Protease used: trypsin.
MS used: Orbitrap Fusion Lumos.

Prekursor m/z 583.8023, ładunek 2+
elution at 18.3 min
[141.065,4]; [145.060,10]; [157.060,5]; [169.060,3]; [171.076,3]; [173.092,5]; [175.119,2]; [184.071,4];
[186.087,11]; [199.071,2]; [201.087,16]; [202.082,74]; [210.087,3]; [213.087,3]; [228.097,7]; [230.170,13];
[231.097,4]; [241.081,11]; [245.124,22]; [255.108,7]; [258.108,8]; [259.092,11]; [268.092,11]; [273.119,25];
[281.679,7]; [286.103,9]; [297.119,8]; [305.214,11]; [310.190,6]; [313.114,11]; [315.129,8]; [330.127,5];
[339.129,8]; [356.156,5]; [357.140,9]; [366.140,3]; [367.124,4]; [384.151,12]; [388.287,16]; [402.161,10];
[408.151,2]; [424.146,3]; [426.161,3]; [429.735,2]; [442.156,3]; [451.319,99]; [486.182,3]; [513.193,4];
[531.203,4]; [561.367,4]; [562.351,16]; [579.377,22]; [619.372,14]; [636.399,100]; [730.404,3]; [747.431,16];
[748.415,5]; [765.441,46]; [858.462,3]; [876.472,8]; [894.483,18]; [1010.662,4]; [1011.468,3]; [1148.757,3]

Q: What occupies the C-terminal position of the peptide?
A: Lysine (K)

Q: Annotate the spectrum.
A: 451.319: y1 +K(tmtpro), 579.377: y2 +Q, 636.399: y3 +G, 765.441: y4 +E, 894.483: y5 +E, 145.060: b2 +SG, 202.082: b3 +G, 273.119: b4 +A, 402.161: b5 +E, 531.203: b6 +E, 561.367: y2-H2O, 562.351: y2-NH3, 619.372: y3-NH3, 747.431: y4-H2O, 748.415: y4-NH3, 876.472: y5-H2O, 184.071: b3-H2O, 255.108: b4-H2O, 384.151: b5-H2O, 513.193: b6-H2O, 245.124: a4, 173.092: int. AE-CO, 186.087: int. GQ, 201.087: int. AE, 231.097: int. EE-CO, 241.081: int. EE-H2O, 258.108: int. GAE, 259.092: int. EE, 297.119: int. EGQ-H2O, 315.129: int. EGQ, 330.127: int. AEE, 305.214: intact tag

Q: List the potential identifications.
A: SGGAEEGQK(tmtpro) (secure)

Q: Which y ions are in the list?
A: y1, y2, y3, y4 and y5.

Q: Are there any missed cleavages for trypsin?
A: No missed cleavages.

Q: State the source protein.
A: Protein RRP5 homolog (Pdcd11, Q6NS46), residues 1429 to 1437.